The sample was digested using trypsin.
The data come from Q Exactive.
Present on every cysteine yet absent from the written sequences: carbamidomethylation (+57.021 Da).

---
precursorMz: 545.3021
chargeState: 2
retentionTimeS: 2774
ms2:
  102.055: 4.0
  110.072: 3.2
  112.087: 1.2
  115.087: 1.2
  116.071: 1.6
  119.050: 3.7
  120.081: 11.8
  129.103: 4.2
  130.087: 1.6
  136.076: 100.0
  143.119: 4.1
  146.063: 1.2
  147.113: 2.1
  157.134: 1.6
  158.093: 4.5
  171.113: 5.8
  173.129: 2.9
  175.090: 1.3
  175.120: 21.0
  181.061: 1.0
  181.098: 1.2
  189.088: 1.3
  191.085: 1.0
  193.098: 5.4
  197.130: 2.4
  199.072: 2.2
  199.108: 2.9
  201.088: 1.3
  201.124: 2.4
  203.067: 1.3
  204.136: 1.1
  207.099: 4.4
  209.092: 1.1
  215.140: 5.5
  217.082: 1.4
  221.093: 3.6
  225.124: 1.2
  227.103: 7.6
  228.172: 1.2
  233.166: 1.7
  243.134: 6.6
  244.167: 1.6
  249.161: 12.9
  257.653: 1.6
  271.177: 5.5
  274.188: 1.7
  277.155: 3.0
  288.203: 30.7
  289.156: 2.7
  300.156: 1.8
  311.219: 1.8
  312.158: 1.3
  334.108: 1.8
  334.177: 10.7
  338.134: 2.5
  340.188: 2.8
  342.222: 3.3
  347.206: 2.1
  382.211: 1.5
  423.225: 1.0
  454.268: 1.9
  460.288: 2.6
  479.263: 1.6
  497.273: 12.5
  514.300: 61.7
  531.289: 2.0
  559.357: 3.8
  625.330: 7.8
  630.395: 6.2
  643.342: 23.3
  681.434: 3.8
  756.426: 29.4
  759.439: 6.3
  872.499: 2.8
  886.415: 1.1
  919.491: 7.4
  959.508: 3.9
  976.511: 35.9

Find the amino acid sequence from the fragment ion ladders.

Precursor m/z = 545.3021, charge = 2+, neutral mass = 1088.590 Da.

y ladder, starting at 19.018 for water plus a proton, read from the C-terminus:
y1 175.120: +156.102 = R
y2 288.203: +113.083 = L/I
y4 514.300: +226.097 = a gap consistent with E + P
y5 643.342: +129.042 = E
y6 756.426: +113.084 = L/I
y7 919.491: +163.065 = Y
y8 976.511: +57.020 = G
From the last y ion to the intact peptide (MH+): 113.09 = L/I

b series (read from the N-terminus; start 1.007, a proton):
b2 171.113: +170.106 = a gap consistent with A + V, or G + L/I
b3 334.177: +163.064 = Y

Combined: LGYLE{226.097}LR. These steps give only the mass of each gap. Read L as L or I.

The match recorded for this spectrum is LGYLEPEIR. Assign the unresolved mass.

PE weighs 226.095, for the gap of 226.097.
The whole peptide comes to 1088.587 Da, against 1088.590 measured.

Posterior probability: 0.99
Peak assignments:
175.120 → y(1)
288.203 → y(2)
514.300 → y(4)
257.653 → y(4)²⁺
643.342 → y(5)
756.426 → y(6)
919.491 → y(7)
976.511 → y(8)
171.113 → b(2)
334.177 → b(3)
158.093 → y(1)-NH3
271.177 → y(2)-NH3
497.273 → y(4)-NH3
625.330 → y(5)-H2O
143.119 → a(2)
193.098 → internal GY-CO
199.108 → internal EP-CO
209.092 → internal EP-H2O
215.140 → internal LE-CO
221.093 → internal GY
225.124 → internal LE-H2O
227.103 → internal EP
243.134 → internal LE
249.161 → internal YL-CO
277.155 → internal YL
340.188 → internal LEP
102.055 → immonium E
112.087 → immonium R-NH3
136.076 → immonium Y